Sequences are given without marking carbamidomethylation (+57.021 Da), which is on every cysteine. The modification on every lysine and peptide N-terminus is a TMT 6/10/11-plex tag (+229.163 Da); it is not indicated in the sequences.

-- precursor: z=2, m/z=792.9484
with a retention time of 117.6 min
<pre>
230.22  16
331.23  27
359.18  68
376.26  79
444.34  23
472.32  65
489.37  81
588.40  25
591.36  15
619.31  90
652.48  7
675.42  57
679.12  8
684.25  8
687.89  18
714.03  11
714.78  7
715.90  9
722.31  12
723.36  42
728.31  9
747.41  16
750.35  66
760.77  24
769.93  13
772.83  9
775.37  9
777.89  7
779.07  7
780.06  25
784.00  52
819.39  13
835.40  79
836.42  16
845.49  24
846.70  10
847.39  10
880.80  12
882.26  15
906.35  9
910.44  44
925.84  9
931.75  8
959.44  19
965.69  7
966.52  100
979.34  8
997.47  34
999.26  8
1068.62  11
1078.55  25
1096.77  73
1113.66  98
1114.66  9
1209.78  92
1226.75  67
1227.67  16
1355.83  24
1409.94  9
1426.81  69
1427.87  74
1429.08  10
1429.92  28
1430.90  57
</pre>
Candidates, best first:
- ELFMCSVIK (confidence 99%)
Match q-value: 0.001
Source protein: GTP-binding protein SAR1B (PAPYR_4898, A0ABQ8ULI3)
Location: 190-198
Species: Paratrimastix pyriformis
Termini: one end was not made by the enzyme
Assigned peaks: 376.26 (y_1) | 489.37 (y_2) | 588.40 (y_3) | 675.42 (y_4) | 835.40 (y_5) | 966.52 (y_6) | 1113.66 (y_7) | 1226.75 (y_8) | 359.18 (b_1) | 472.32 (b_2) | 619.31 (b_3) | 750.35 (b_4) | 910.44 (b_5) | 997.47 (b_6) | 979.34 (b_6-H2O) | 1078.55 (b_7-H2O) | 331.23 (a_1) | 444.34 (a_2) | 591.36 (a_3) | 784.00 (precursor-H2O^2+) | 836.42 (y_5 isotope) | 1114.66 (y_7 isotope) | 1227.67 (y_8 isotope)

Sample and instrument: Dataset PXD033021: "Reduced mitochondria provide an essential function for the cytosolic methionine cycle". Material from Paratrimastix pyriformis was analysed. Digestion of the proteins employed trypsin. The fragmentation method was CID, and the measurements were made on Orbitrap Fusion. Fragment m/z values are accurate only to about 0.5.